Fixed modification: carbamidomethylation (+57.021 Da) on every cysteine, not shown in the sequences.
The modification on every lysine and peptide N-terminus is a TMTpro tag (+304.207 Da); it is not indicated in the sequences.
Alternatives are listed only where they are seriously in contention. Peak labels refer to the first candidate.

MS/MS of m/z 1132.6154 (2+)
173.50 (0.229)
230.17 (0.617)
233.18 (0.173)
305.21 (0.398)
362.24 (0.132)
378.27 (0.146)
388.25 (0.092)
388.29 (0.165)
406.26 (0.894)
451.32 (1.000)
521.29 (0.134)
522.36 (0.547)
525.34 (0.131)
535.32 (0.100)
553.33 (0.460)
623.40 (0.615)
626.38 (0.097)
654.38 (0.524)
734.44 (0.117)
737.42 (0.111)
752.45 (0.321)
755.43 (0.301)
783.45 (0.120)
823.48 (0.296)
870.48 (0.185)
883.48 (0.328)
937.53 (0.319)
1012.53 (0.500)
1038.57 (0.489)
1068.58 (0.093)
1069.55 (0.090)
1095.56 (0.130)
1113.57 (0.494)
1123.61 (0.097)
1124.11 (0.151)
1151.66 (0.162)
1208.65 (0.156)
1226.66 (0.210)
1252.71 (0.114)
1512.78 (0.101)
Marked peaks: 305.21 [intact tag], 378.27 [a1], 406.26 [b1], 451.32 [y1], 522.36 [y2], 525.34 [a2], 535.32 [b2-H2O], 553.33 [b2], 623.40 [y3], 626.38 [a3], 654.38 [b3], 734.44 [y4-H2O], 737.42 [b4-H2O], 752.45 [y4], 755.43 [b4], 823.48 [y5], 883.48 [b5], 937.53 [y6], 1012.53 [b6], 1038.57 [y7], 1095.56 [b7-H2O], 1113.57 [b7], 1123.61 [precursor-H2O^2], 1124.11 [precursor-NH3^2], 1151.66 [y8], 1208.65 [b8-H2O], 1226.66 [b8], 1252.71 [y9], 1512.78 [b11]
Best candidate: TFTTQETITNAETAK - very strong, 99%
PTMs: only the fixed ones; Intensity explained: 82%; Backbone bonds with an ion: 14 of 14; Protein: Glucose-6-phosphate isomerase (Gpi, Q6P6V0); Protein positions: 212-226; Order not fixed by the main ion series: none

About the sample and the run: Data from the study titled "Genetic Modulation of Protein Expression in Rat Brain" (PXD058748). The sample was sourced from Rattus norvegicus. Conditions of this sample: material: whole brain. The protease used was trypsin. Precursors were fragmented using HCD; instrument: Orbitrap Fusion.